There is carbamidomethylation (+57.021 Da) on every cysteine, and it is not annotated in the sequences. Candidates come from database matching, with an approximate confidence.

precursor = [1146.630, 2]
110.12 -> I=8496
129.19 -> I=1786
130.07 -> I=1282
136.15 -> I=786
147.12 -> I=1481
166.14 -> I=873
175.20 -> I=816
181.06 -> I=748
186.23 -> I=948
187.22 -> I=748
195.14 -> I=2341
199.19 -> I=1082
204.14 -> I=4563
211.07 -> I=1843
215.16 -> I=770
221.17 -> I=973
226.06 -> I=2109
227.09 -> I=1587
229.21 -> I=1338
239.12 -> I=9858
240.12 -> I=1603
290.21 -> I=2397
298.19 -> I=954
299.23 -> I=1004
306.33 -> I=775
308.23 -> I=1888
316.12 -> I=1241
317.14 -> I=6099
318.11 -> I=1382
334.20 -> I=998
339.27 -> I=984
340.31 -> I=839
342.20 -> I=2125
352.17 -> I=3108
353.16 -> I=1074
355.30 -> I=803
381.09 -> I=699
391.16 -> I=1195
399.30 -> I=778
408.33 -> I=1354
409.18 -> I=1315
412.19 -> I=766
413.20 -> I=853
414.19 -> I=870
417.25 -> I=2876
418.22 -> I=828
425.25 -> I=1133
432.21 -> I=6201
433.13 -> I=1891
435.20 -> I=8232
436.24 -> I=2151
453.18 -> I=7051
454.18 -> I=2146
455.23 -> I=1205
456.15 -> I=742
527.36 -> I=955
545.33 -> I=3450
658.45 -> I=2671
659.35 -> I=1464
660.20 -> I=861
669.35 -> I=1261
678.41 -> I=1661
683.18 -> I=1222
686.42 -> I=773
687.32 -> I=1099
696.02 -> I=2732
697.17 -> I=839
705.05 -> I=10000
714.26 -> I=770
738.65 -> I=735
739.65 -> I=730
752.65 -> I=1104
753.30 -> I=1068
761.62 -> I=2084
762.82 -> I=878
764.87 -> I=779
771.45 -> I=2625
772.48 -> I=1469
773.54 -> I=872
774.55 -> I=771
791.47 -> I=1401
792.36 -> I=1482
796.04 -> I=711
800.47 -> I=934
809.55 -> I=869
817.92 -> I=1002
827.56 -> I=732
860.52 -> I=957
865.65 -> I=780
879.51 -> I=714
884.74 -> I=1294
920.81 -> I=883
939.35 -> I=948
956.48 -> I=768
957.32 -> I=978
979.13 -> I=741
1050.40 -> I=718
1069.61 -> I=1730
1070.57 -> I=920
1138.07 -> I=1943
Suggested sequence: HTLTPQLSTEDNALLLIDLGK (firm)
Modified residues: none
Explained intensity: 50%
Cleavages seen: 14 of 20
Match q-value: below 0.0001
Observed mass: 2291.245 Da
Residues whose order the peaks leave open: H1-T2, P5-Q6, S8-D11, N12-A13
Explained peaks:
y1 147.12
y2 204.14
a2 211.07
b2-H2O 221.17
b2 239.12
y3-H2O 299.23
y3 317.14
b3-H2O 334.20
b3 352.17
b3 isotope 353.16
y4-H2O 414.19
a4 425.25
y4 432.21
y4 isotope 433.13
b4-H2O 435.20
b4-H2O isotope 436.24
b4 453.18
b4 isotope 454.18
y5 545.33
y6 658.45
y6 isotope 659.35
b6 678.41
b13 2+ 705.05
y7 771.45
y7 isotope 772.48
b7 791.47
b8-H2O 860.52
y10 1069.61
y10 isotope 1070.57

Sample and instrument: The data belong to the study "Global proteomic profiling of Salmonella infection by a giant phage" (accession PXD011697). Origin (species): Salmonella phage SPN3US. Recorded for this sample: material: cells; medium: M9CA medium with glucose. Protein digestion was performed with trypsin. Mass spectrometer: Orbitrap Fusion Lumos. Expect fragment mass errors of up to 0.5 m/z.